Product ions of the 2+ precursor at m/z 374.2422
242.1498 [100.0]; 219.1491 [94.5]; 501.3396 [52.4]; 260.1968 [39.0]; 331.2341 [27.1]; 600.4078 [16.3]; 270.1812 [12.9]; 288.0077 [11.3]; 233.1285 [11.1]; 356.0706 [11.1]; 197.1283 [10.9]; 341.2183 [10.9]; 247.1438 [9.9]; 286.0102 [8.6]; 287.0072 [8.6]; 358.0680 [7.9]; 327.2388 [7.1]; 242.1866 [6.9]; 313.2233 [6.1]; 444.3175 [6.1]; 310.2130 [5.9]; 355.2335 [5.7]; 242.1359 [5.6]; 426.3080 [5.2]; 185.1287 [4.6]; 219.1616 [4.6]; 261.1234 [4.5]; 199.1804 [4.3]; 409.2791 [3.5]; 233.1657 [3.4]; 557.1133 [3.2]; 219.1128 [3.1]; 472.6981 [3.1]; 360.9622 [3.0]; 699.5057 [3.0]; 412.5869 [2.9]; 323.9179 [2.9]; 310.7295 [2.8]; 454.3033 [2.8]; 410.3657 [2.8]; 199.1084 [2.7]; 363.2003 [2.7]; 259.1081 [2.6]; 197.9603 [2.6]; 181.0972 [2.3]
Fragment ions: [(260.1968, "y2 +LK"), (331.2341, "y3 +A"), (444.3175, "y4 +L"), (501.3396, "y5 +G"), (600.4078, "y6 +V"), (247.1438, "b2 +FV"), (242.1866, "y2-H2O"), (313.2233, "y3-H2O"), (426.3080, "y4-H2O"), (219.1491, "a2"), (185.1287, "int LA"), (242.1498, "int GLA"), (270.1812, "int VGL"), (341.2183, "int VGLA"), (355.2335, "int GLAL")]
Putative peptide: FVGLALK
Confidence: very high
Modified residues: none | Calculated monoisotopic mass: 746.4691 Da | Explained intensity: 72% | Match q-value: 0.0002 | Species: Chlorobaculum tepidum | Precursor neutral mass: 746.470 Da | Order not fixed by the main ion series: L6-K7

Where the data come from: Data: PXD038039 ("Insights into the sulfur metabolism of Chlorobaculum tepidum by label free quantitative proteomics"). Origin (species): Chlorobaculum tepidum TLS. Sample conditions: material: whole cell lysate; time: 40 hours post incubation. The proteins were cleaved with trypsin. The fragments were produced by HCD.